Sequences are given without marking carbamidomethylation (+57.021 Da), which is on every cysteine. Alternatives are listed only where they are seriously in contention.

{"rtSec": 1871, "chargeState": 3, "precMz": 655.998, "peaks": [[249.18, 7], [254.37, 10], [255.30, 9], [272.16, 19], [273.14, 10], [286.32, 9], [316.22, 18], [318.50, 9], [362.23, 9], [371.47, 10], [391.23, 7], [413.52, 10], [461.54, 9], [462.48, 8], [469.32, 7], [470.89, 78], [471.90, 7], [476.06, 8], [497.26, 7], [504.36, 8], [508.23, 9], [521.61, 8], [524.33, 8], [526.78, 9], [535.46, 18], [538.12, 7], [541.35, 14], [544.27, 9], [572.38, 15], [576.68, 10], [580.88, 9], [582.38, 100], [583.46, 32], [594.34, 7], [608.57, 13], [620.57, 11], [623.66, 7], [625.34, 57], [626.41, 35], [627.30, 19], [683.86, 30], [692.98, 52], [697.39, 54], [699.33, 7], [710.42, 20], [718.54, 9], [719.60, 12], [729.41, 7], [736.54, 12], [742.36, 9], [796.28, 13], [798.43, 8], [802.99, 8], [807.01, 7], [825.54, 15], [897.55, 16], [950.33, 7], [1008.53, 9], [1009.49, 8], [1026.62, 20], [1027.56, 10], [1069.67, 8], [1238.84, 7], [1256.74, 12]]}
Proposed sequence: KRNPEPW[+31.9898]ETVDPNVPR - strong, 85%; else anything else - very weak, 15%
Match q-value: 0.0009 | Neutral mass: 1964.972 Da | Residues the ladder does not order: K1-E5, P6-W7, T9-V10, P12-N13, P15-R16
Fragment assignments: 272.16 y2+, 582.38 y5+, 697.39 y6+, 897.55 y8+, 1026.62 y9+, 625.34 b5+, 470.89 b7++, 1069.67 b8+, 535.46 b8++, 692.98 b11++, 798.43 b13++, 1008.53 y9-H2O+, 683.86 b11-H2O++, 583.46 y5+ isotope, 1027.56 y9+ isotope

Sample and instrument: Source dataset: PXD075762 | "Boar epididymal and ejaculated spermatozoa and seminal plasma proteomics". The sample derives from Sus scrofa domesticus. Experimental condition: strain: Pietrain; material: ejaculated spermatozoa; health: mature fertile; fraction: gel band 19; extract: SDS extraction, SDS-PAGE in-gel tryptic digest. The protein sample was treated with trypsin for digestion. Mass spectrometer LTQ Orbitrap Velos, fragmentation CID. The fragment scans are low resolution (about ±0.5 m/z).